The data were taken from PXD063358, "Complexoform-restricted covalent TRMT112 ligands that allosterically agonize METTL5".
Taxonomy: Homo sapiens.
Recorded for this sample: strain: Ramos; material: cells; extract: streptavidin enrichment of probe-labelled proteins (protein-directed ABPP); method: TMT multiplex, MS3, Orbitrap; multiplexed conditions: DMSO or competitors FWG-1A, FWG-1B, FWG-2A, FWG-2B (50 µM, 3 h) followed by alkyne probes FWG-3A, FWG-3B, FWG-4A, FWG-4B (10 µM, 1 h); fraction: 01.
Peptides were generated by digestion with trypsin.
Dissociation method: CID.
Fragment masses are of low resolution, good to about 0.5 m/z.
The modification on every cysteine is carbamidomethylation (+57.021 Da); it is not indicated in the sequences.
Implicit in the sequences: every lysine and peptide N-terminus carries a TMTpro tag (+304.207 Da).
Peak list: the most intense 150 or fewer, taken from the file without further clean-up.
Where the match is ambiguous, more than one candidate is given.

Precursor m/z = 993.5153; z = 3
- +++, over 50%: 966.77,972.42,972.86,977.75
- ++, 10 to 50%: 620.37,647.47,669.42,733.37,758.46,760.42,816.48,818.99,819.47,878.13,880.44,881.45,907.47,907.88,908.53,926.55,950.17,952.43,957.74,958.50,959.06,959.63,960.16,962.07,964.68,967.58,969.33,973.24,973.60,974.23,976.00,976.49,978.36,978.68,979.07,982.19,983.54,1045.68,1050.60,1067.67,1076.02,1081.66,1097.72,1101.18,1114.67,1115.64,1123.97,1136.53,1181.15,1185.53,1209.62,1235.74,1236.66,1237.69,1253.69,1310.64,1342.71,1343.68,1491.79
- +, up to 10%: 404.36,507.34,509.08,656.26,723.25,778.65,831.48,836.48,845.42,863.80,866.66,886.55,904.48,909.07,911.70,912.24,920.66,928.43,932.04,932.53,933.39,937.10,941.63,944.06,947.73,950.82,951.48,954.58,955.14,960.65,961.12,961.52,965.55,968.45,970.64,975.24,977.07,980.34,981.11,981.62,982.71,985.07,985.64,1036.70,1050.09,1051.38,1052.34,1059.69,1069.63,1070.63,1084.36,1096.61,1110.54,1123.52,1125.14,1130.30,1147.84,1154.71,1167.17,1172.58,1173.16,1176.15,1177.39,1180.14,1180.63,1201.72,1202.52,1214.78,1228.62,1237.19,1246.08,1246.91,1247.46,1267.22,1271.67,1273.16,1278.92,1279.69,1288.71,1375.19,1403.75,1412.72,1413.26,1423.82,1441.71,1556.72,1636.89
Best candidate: VQDLFCSVGLNVNNPHFLIM(+15.99)QGR
Reliability: 0.99
Mods: oxidation on M20; Formula: C125[13C]7H209N35[15N]2O37S2; Monoisotopic mass: 2977.5227 Da; Error: +0.5 ppm; Bonds covered: 18 of 22; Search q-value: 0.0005; Protein match: Structural maintenance of chromosomes protein 2 (SMC2, O95347); Residues the ladder does not order: Q2-D3, M20-R23
Interpreted peaks:
mz,ion
404.36,b1
507.34,y4
620.37,y5
647.47,b3
733.37,y6
760.42,b4
778.65,y13^2+
818.99,b12^2+
863.80,y15^2+
880.44,y7
881.45,y7 isotope
907.47,b5
972.42,b15-H2O^2+
981.62,b15^2+
1036.70,y18^2+
1050.09,b16^2+
1067.67,b6
1096.61,y9-H2O
1114.67,y9
1115.64,y9 isotope
1123.52,b17^2+
1154.71,b7
1180.14,b18^2+
1228.62,y10
1236.66,b19^2+ or b8-NH3
1253.69,b8
1310.64,b9
1342.71,y11
1343.68,y11 isotope
1423.82,b10
1441.71,y12
1636.89,b12